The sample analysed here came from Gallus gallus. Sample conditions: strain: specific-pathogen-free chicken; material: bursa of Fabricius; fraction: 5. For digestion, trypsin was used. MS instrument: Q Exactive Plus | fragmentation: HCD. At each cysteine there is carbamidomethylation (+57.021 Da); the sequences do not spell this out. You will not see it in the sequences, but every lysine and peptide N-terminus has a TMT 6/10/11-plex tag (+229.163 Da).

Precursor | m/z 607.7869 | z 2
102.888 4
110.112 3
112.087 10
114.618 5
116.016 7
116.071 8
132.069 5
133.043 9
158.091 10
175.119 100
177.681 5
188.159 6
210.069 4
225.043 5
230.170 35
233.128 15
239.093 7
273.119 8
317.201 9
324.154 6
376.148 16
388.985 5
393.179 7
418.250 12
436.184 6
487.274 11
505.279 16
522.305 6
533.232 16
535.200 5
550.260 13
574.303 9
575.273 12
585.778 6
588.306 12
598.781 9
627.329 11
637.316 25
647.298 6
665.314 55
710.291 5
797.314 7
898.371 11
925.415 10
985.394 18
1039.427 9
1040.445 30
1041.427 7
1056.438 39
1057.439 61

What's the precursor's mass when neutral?
Take the m/z, subtract 1.00728, multiply what remains by 2, and you get 1213.559 Da.

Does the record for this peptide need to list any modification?
None.

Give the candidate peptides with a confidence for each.
  STSCPYDR (99%)

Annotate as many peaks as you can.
{"R-NH3 immonium": 112.087, "C(cam) immonium": 133.043, "y1-NH3": 158.091, "y1": 175.119, "intact tag": 230.170, "y2-NH3": 273.119, "b1": 317.201, "internal PYD": 376.148, "b2": 418.250, "y3-NH3": 436.184, "b3-H2O": 487.274, "b3": 505.279, "y4-NH3": 533.232, "y4": 550.260, "precursor-H2O(2+)": 598.781, "a4": 637.316, "b4-H2O": 647.298, "b4": 665.314, "y5": 710.291, "y6": 797.314, "y7": 898.371, "b6": 925.415, "b7": 1040.445}

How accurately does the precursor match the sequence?
The calculated value is m/z 607.7873, and the resulting error is -0.6 ppm.

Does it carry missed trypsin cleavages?
Count: 0.

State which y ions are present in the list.
y1, y4, y5, y6 and y7.